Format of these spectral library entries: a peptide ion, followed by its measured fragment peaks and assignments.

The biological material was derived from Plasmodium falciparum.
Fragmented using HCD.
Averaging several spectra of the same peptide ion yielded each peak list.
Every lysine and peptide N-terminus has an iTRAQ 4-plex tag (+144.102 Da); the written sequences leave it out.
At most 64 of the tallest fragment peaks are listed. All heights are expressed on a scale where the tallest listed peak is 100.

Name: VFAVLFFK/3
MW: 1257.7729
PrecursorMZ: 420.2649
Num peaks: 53
103.055 5
110.072 2
123.117 1
129.103 2
130.087 1
133.086 1
136.076 3
145.109 22 intact tag
147.113 1
149.024 2
149.060 1
163.120 1
166.087 20
175.119 1
202.108 2
216.183 8 a1
219.646 1 y2^2+
228.183 3
230.199 2
232.142 3
233.166 6
244.179 16 b1
246.194 5
267.150 6
274.190 1 y1-NH3
275.185 2
289.214 2
290.214 1
291.216 79 y1
294.182 1
301.201 4
303.180 18
313.156 4
363.253 2 a2
386.266 1
388.270 21
391.248 23 b2
402.247 1
404.301 1
414.262 3 prec-H2O^3+
416.264 57
434.290 13 a3
436.282 2
438.285 73 y2
460.283 2
462.285 100 b3
501.353 4
529.349 11
533.359 9 a4
561.354 29 b4
585.354 23 y3
674.439 2 b5
698.439 2 y4
Confidence: confident, 99%

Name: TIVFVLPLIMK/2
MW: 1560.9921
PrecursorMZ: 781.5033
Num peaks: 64
127.086 13
130.064 27
132.080 33
136.075 25
141.102 10
145.108 33 intact tag
159.091 15
167.081 11
169.133 9
181.060 11
183.112 14
183.148 24
201.123 10
209.102 9
211.144 10
212.102 12
218.161 10 a1
238.118 9
241.081 9
246.156 19 b1
272.171 15
291.215 100 y1
298.141 10
312.116 11
320.195 36
348.236 10
359.240 22 b2
362.252 10
388.268 15
401.260 10
402.245 18
404.297 27
420.257 17
422.255 42 y2
424.431 9
428.274 9
430.314 17 a3
458.310 43 b3
459.265 10
475.335 19
498.264 18
517.262 16
518.383 10
535.338 20 y3
552.328 14
577.382 9 a4
586.366 15
605.377 61 b4
611.350 25
655.391 12
659.723 9
662.326 31
663.319 9
664.339 13
688.312 41
691.409 24
704.445 23 b5
745.477 76 y5
773.407 11
801.401 16
858.561 19 y6
879.036 9
901.474 13
957.620 9 y7
Confidence: confident, 99%

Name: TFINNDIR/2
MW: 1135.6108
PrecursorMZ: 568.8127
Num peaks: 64
110.071 3
145.108 9 intact tag
156.113 11
157.109 4 y1-H2O
158.092 10 y1-NH3
175.119 45 y1
188.150 4
195.039 2
218.161 9 a1
228.170 3
229.155 5
246.157 4 b1
253.166 6
260.136 8
270.193 4 y2-H2O
271.177 17 y2-NH3
288.203 100 y2
291.214 17
348.237 11
365.230 2 a2
373.219 7
388.268 6
393.226 7 b2
402.246 3
404.300 2
405.222 2
405.257 5
420.257 2
449.284 14
471.305 3
476.267 4
478.314 11 a3
500.247 2 y4-NH3
504.260 11
506.309 10 b3
508.253 4
517.272 3 y4
518.345 4
520.321 19
540.260 4
559.803 5 prec-H2O^2+
560.302 7 prec-NH3^2+
560.795 3 prec-NH3^2+ isotope
593.215 3
604.272 2
614.288 5 y5-NH3
617.345 5
620.352 12 b4
631.317 19 y5
633.405 15
666.409 4
688.383 2
734.393 5 b5
744.400 13 y6
764.447 7
831.410 3 b6-H2O
832.397 7 b6-NH3
848.421 2
849.422 45 b6
877.531 5
891.469 26 y7
948.491 3
975.497 2
992.514 35
Confidence: confident, 99%

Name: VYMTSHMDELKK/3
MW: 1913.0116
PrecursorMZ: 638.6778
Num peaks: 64
110.071 24 H immonium
136.076 27 Y immonium
145.109 57 intact tag
148.905 19
148.925 18
148.931 12
163.120 34
175.118 14
291.215 100 y1
338.751 35 y3^2+
348.236 12
394.267 47 y4-H2O^2+
403.273 37 y4^2+
404.299 26
407.240 14 b2
459.269 12
475.300 84
490.295 15
510.284 11 a3
526.308 34 y6^2+
538.282 24 b3
546.343 35
547.303 26
555.249 20 b8^2+
563.412 48 y2
564.328 15
586.333 12
591.333 12
594.836 46 y7^2+
600.321 12
609.348 20
616.904 12
618.851 15
621.314 21 b4-H2O
629.860 16
630.358 24 int. DELK
630.865 26
631.843 13
632.676 14 prec-H2O^3+
633.007 22 prec-NH3^3+
633.706 24
634.037 49
640.362 73
645.409 12
659.383 14
669.884 15
676.495 17 y3
688.878 26 y9^2+
690.340 18
708.351 17 b5-H2O
714.390 12
732.438 13
754.397 21 y10^2+
754.901 24 y10^2+ isotope
804.441 16
805.539 24 y4
835.927 48 y11^2+
836.428 54 y11^2+ isotope
885.461 36
885.963 43
905.491 13
920.568 41 y5
1047.593 14
1051.605 12 y6
Confidence: confident, 99%